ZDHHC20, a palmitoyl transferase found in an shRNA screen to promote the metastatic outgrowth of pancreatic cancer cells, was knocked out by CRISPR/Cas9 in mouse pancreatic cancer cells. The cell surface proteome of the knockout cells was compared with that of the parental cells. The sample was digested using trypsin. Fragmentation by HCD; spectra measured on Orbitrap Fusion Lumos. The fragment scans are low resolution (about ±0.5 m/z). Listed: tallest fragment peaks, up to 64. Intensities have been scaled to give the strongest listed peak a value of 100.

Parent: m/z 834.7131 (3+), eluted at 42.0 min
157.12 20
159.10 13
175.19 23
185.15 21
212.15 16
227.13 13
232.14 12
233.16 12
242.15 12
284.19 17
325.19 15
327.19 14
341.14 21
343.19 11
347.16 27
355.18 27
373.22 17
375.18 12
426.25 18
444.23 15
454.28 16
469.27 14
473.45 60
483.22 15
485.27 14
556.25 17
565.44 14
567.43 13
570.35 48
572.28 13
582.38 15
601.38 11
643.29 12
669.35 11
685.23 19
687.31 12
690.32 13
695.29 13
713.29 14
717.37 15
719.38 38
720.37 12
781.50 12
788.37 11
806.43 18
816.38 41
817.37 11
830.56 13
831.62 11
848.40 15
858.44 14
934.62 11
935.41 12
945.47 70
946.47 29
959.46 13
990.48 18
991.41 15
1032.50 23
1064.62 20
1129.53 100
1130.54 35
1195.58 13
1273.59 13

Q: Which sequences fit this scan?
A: EGDAVQLLCQGDGSPSPEYSFFR
Chance of being right: 0.99

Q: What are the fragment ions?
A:
y(9) 1129.53
y(7) 945.47
y(7)++ 473.45
y(5) 719.38
y(9) isotope 1130.54
y(7) isotope 946.47
b(4)-H2O 355.18
y(1) 175.19
y(8) 1032.50
y(1)-H2O 157.12
y(4) 556.25
b(4) 373.22
b(5)-H2O 454.28
y(6) 848.40
a(5) 444.23
b(7) 713.29
y(3) 469.27
y(9)++ 565.44
y(11) 1273.59
y(12)++ or b(7)-H2O 695.29
a(2) 159.10
a(6) 572.28
b(14)++ 687.31
y(5) isotope 720.37